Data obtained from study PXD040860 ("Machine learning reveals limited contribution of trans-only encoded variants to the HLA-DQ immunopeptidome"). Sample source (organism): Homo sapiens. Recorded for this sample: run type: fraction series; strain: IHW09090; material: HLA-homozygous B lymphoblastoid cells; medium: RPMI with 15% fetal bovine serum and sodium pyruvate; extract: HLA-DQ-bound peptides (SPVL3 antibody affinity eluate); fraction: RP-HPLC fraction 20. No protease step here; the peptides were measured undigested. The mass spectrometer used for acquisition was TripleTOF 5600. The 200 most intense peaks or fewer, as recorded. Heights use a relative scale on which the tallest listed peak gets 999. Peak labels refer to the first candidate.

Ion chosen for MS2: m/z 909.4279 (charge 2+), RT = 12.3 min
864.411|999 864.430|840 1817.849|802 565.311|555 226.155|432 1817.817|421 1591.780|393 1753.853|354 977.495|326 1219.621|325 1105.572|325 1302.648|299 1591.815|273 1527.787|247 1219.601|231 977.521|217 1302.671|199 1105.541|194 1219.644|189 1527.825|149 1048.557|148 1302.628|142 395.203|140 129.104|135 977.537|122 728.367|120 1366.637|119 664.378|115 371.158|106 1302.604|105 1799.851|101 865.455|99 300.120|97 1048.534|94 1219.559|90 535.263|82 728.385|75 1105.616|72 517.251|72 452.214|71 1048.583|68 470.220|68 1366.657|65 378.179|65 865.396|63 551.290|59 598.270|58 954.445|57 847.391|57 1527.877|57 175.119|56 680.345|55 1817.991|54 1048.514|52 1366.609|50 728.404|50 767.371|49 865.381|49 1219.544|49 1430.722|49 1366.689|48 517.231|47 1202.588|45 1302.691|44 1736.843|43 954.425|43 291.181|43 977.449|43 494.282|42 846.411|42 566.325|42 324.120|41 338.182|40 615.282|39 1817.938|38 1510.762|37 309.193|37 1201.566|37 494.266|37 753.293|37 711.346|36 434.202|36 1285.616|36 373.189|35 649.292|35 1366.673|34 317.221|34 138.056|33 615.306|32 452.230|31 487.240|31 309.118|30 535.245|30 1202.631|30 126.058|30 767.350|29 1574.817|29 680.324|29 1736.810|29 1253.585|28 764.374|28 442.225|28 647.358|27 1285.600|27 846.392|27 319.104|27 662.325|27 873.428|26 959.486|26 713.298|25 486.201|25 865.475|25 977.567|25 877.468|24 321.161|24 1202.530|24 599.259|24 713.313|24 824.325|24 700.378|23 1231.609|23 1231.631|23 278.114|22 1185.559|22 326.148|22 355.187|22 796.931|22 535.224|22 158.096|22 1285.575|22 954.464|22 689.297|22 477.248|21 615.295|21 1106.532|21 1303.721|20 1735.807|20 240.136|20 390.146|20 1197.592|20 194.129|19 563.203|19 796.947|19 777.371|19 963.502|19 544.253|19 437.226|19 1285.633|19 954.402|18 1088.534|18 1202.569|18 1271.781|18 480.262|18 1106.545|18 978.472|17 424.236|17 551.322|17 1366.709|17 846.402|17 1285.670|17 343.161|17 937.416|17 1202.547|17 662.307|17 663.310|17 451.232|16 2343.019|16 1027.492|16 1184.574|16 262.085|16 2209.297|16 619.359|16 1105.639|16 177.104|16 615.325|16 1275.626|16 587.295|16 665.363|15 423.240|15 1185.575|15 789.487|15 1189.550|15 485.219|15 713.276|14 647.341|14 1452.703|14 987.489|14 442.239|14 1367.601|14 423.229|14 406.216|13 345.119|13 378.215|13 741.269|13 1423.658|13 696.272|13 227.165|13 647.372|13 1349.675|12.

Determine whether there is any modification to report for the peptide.
Yes, modified as follows: cyclisation to pyroglutamate on the N-terminus and oxidation on M5.

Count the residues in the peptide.
It contains 17 residues.

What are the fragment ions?
ion	m/z
y1 +R	175.119
y2 +Y	338.182
y3 +G	395.203
y4 +V	494.266
y5 +A	565.311
y6 +D	680.345
y7 +S	767.371
y8 +P	864.430
y9 +L	977.495
y10 +A	1048.534
y11 +G	1105.572
y12 +N	1219.601
y13 +M(+15.99)	1366.637
y15 +PK	1591.780
b3 +(-17.03)-QDP	324.120
b4 +K	452.214
b5 +M(+15.99)	599.259
b6 +N	713.298
b9 +GAL	954.425
b14	1423.658
y2-NH3	321.161
y3-NH3	378.179
y4-NH3	477.248
y6-H2O	662.325
y8-H2O	846.411
y8-NH3	847.391
y9-H2O	959.486
y11-NH3	1088.534
y12-NH3	1202.588
y13-CH4SO	1302.648
y15-CH4SO	1527.787
b4-H2O	434.202
b6-CH4SO	649.292
b6-NH3	696.272
b7-NH3	753.293
b8-NH3	824.325
b9-NH3	937.416
b10-CH4SO	987.489
b10-H2O(2+)	517.251
b12-CH4SO	1189.550
precursor	1817.849
PSD internal	300.120
M(+15.99)NG internal	319.104
DAVG internal	343.161
PSDA internal	371.158
PKM(+15.99) internal	373.189
M(+15.99)NGA internal	390.146
PKM(+15.99)NG internal	544.253
PKM(+15.99)NGA internal	615.295

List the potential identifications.
1) (-17.03)-QDPKM(+15.99)NGALPSDAVGYR, probability 99%

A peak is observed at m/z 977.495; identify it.
m/z 977.495 corresponds to y9, i.e. the last 9 residues (LPSDAVGYR), charge 1+.

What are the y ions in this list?
y1, y2, y3, y4, y5, y6, y7, y8, y9, y10, y11, y12, y13 and y15.

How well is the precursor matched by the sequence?
A theoretical m/z of 909.4280 puts the error at -0.1 ppm.

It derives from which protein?
Sodium-coupled neutral amino acid transporter 5 (SLC38A5, Q8WUX1), residues 4 to 20.